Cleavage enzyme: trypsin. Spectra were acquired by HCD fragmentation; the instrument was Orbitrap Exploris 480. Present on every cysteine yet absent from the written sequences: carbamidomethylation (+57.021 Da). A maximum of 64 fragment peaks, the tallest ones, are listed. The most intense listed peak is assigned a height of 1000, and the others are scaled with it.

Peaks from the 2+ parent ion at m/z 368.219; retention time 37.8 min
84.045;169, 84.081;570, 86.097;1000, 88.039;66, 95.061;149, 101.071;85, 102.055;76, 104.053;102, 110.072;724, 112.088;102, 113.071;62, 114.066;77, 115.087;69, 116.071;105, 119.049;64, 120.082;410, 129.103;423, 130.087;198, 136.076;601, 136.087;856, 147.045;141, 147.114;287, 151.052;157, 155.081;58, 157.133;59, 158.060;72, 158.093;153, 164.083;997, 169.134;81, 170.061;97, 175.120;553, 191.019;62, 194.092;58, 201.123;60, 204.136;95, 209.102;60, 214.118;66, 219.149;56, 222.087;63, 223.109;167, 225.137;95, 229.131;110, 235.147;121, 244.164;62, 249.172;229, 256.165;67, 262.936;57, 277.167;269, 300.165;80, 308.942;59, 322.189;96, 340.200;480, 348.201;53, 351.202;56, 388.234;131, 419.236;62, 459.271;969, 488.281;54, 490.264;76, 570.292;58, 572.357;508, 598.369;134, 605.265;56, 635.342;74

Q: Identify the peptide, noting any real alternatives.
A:
  [+26.0157]-HLAAAAR	85%

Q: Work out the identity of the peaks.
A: y1 175.120 | y4 388.234 | y5 459.271 | y6 572.357 | b1 164.083 | b2 277.167 | b3 348.201 | y1-NH3 158.093 | y2-NH3 229.131 | y3-NH3 300.165 | b4-H2O 2+ 201.123 | a1 136.087 | a2 249.172 | int AAA 214.118 | int LAA 256.165 | imm(L/I) 86.097 | imm(H) 110.072 | imm(R-NH3) 112.088

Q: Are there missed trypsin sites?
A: Missed sites: 0.

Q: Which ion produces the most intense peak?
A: That peak, m/z 86.097, is imm(L/I): the immonium ion of leucine or isoleucine.

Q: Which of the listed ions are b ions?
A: b1, b2 and b3.

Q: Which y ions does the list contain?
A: y1, y4, y5 and y6.